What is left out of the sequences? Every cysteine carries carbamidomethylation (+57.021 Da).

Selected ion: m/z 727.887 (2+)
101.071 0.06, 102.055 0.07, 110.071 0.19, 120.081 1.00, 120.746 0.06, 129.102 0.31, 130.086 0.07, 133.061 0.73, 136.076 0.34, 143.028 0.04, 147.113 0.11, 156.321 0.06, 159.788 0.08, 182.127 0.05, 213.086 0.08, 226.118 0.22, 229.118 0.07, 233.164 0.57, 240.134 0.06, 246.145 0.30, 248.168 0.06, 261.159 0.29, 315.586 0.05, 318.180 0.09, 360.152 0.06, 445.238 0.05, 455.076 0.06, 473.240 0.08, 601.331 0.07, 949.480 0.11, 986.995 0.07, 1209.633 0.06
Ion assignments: Imm-Q = 101.071, Imm-F = 120.081, y(1) = 133.061, Imm-Y = 136.076, int PD = 213.086, y(2)-NH3 = 229.118, a(2) = 233.164, y(2) = 246.145, b(2) = 261.159, b(3) = 318.180, int PDF = 360.152, int PDFL = 473.240, b(8) = 949.480, b(10) = 1209.633
Hits:
- LFGYQKPDFLLN | highly likely, 90%
Monoisotopic mass: 1453.7606 Da
Explained intensity: 70%
Residues the ladder does not order: L1-F2, Y4-D8, F9-L10

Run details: This one is from Homo sapiens. CSF 50 ul, RapigestSF denaturation, DTT reduction, IAM alkylation, overnight trypsin digestion, desalting; nanoLC (EASY-nLC 1000) Q Exactive Plus, 120 min gradient, DDA HCD. Recorded for this sample: material: cerebrospinal fluid. Enzyme used for proteolysis: trypsin. Multiply charged fragments may be listed at their singly charged m/z, since the data were charge-deconvoluted.